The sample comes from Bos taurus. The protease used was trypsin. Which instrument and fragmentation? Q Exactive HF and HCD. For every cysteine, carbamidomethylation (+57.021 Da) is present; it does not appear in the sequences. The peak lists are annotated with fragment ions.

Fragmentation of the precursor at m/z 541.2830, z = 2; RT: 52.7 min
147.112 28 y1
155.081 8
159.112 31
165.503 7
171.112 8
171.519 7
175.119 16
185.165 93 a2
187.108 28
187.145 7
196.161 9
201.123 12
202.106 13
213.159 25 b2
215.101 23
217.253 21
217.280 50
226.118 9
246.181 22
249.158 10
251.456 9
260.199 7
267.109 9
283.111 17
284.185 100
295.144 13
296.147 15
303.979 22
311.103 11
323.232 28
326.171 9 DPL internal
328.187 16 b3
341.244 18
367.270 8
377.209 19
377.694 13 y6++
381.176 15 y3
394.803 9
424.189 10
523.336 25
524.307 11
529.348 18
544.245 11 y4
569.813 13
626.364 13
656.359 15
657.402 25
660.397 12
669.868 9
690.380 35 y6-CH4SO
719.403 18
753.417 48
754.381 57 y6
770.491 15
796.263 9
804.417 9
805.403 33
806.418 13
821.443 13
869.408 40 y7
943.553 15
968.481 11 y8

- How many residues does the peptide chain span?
  9 residues in total.

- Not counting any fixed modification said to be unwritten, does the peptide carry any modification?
  Yes, oxidation on M8.

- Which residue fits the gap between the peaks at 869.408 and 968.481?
  A gap of 99.073 fits valine (V), residue mass 99.068.

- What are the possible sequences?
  {"LVDPLYSM(+15.99)K": "very high"}

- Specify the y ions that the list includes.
  y1, y3, y4, y6, y7 and y8.

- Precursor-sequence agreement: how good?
  The mass error is -1.0 ppm, as the calculated m/z is 541.2835.

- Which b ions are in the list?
  b2 and b3.

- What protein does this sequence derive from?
  Glucosamine-6-phosphate deaminase 2 (GNPDA2, Q17QL1), residues 265 to 273.